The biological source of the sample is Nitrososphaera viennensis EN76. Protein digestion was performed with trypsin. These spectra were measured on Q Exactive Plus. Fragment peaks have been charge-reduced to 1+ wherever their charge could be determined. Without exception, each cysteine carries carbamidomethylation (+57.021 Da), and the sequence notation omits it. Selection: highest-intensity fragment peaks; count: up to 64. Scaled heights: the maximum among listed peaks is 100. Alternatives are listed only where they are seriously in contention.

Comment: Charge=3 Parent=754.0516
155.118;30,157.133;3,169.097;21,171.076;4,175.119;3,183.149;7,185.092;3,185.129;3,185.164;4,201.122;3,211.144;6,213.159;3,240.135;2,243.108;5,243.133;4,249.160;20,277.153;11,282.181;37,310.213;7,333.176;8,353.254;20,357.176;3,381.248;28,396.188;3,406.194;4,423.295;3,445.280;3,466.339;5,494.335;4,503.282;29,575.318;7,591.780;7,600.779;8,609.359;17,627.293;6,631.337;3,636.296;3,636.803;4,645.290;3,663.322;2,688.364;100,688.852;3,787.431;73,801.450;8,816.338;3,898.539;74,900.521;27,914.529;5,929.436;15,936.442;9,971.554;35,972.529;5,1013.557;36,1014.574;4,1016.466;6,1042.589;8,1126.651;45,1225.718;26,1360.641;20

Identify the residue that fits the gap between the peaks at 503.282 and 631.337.
A gap of 128.055 fits glutamine (Q), residue mass 128.059.

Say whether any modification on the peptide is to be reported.
Modifications to report: none.

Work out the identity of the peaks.
688.364: y7, 787.431: y8, 971.554: y10, 503.282: y5, 900.521: y9, 1360.641: b14, 929.436: b9, 333.176: y3, 1042.589: y11, 600.779: b12-18^2, 1016.466: b10, 243.108: internal-GQG, 185.164: internal-IV-28, 636.803: b13-18^2 M+1, 816.338: b8, 631.337: y6, 636.296: b13-18^2, 185.129: internal-AI, 357.176: internal-GLGE, 157.133: internal-AI-28, 201.122: internal-LS, 213.159: internal-IV

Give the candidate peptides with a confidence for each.
GGPGMREMLSTTAAIVGQGLGEK
Confidence in the match: confident
Alternatives: nothing close

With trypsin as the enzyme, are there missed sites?
The chain stayed uncut after R6, which makes 1.

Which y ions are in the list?
y3, y5, y6, y7, y8, y9, y10 and y11.